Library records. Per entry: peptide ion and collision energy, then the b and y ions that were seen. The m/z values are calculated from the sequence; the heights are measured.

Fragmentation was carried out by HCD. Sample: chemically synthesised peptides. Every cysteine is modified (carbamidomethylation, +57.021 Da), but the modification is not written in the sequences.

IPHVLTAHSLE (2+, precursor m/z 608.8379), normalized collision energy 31
> 148.060 8 y1+
> 211.144 15 b2+
> 261.145 9 y2+
> 348.203 16 b3+
> 435.253 18 b8++
> 447.271 13 b4+
> 478.769 39 b9++
> 485.235 14 y4+
> 503.769 100 y9++
> 552.296 83 y10++
> 556.273 7 y5+
> 657.320 12 y6+
> 770.404 36 y7+
> 869.473 29 y8+
> 1006.532 27 y9+

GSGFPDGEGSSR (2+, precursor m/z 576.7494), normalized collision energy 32
> 145.061 2 b2+
> 175.119 2 y1+
> 202.082 3 b3+
> 349.151 3 b4+
> 402.678 42 y8++
> 406.204 8 y4+
> 476.212 3 y9++
> 535.247 1 y5+
> 592.269 25 y6+
> 707.295 14 y7+
> 804.348 100 y8+
> 951.417 2 y9+
> 1008.438 2 y10+

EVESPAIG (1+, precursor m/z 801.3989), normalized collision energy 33
> 189.123 19 y2+
> 229.118 16 b2+
> 260.160 7 y3+
> 357.213 100 y4+
> 358.161 19 b3+
> 444.245 17 y5+
> 445.193 11 b4+
> 542.246 5 b5+
> 613.283 22 b6+
> 726.367 8 b7+

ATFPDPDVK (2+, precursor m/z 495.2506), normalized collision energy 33
> 147.113 13 y1+
> 173.092 14 b2+
> 246.181 37 y2+
> 335.674 27 y6++
> 361.208 5 y3+
> 409.208 6 y7++
> 458.261 100 y4+
> 573.288 12 y5+
> 670.341 76 y6+
> 817.409 16 y7+

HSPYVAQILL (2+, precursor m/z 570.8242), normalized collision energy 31
> 132.102 9 y1+
> 225.098 4 b2+
> 245.186 26 y2+
> 328.164 30 b6++
> 392.193 6 b7++
> 485.214 7 b4+
> 584.283 30 b5+
> 655.320 19 b6+
> 783.378 100 b7+
> 896.462 50 b8+
> 1009.547 7 b9+

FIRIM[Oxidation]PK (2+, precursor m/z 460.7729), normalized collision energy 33
> 147.113 47 y1+
> 244.166 100 y2+
> 261.160 10 b2+
> 265.676 3 b4++
> 330.697 2 y5++
> 339.194 15 b5++
> 387.239 8 y6++
> 391.201 4 y3+
> 417.261 37 b3+
> 504.285 6 y4+
> 530.345 38 b4+
> 660.386 21 y5+
> 677.380 76 b5+
> 773.470 10 y6+

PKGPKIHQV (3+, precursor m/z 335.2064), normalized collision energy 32
> 118.086 39 y1+
> 226.155 100 b2+
> 246.145 12 y2+
> 254.666 7 b5++
> 283.176 67 b3+
> 379.737 27 b7++
> 383.204 33 y3+
> 389.732 9 y7++
> 453.780 7 y8++
> 496.288 10 y4+
> 508.324 7 b5+
> 621.408 6 b6+
> 624.383 6 y5+
> 721.436 7 y6+
> 778.457 9 y7+